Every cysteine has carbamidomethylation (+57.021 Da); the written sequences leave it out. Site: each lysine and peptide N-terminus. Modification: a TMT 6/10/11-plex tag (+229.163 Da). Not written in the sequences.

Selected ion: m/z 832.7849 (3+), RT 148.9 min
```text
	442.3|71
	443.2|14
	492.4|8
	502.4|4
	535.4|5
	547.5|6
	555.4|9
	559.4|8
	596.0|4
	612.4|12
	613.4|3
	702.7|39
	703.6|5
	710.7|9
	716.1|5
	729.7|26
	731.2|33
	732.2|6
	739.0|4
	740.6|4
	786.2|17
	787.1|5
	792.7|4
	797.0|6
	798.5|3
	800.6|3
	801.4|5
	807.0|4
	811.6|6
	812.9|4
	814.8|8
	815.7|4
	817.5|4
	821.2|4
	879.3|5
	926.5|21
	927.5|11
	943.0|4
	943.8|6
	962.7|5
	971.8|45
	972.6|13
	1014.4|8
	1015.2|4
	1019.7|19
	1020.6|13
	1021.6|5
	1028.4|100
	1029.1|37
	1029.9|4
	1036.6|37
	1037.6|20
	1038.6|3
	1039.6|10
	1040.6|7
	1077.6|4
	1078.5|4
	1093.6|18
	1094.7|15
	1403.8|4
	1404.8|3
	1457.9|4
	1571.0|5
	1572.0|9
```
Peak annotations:
mz,ion
442.3,y4
555.4,y5
612.4,y6
740.6,y7
926.5,y9
1039.6,y10
1403.8,y14
702.7,y14^2
731.2,y15^2
502.4,b3
559.4,b4
1036.6,b9
1093.6,b10
1457.9,b14
729.7,b14^2
1571.0,b15
786.2,b15^2
943.0,b18^2
971.8,b19^2
1028.4,b20^2
962.7,b19-H2O^2
798.5,a7
443.2,y4+i
613.4,y6+i
927.5,y9+i
1037.6,b9+i
1040.6,y10+i
1094.7,b10+i
1404.8,y14+i
Best hit: GSQGPP(+15.99)GPIGPPGLIGEQGIP(+15.99)GPR (long shot, 30%) / other (likely, 70%)

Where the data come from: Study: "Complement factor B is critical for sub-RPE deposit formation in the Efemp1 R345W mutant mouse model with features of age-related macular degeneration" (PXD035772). The origin of the sample is Mus musculus. Digested with trypsin. Instrument: Orbitrap Fusion Lumos, CID. The fragment scans are low resolution (about ±0.5 m/z).